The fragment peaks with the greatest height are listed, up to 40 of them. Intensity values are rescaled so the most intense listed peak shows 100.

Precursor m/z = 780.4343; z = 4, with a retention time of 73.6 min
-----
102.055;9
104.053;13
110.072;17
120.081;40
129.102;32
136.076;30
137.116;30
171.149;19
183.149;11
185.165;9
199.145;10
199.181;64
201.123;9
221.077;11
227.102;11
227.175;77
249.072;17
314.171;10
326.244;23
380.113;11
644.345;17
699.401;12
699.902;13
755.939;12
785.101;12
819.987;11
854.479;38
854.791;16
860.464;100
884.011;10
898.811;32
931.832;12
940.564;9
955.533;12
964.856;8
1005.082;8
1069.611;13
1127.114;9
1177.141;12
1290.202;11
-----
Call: LLVVDPETDEQLQKLGVQVREELLRAQ (0.90)
PTMs: none
Elemental formula: C136H232N38O45
Calculated monoisotopic mass: 3117.7034 Da
Assignments:
102.06	imm(E)
171.15	int. VV-CO
199.15	int. VV
199.18	a2
227.10	int. PE
227.18	b2
314.17	int. VVD
326.24	b3
699.40	y12++
699.90	y12++ iso1
755.94	y13++
785.10	y20+++
819.99	y14++
860.46	y22+++
884.01	y15++
898.81	y23+++
931.83	y24+++
940.56	y16++
964.86	y25+++
1177.14	y20++
1290.20	y22++

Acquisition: The origin of the sample is Homo sapiens. Sample details: strain: MCF-7; material: cell lysate; method: SILAC, Q Exactive; silac pair: MCF-7 vs MCF-7 control. The fragments were produced by HCD.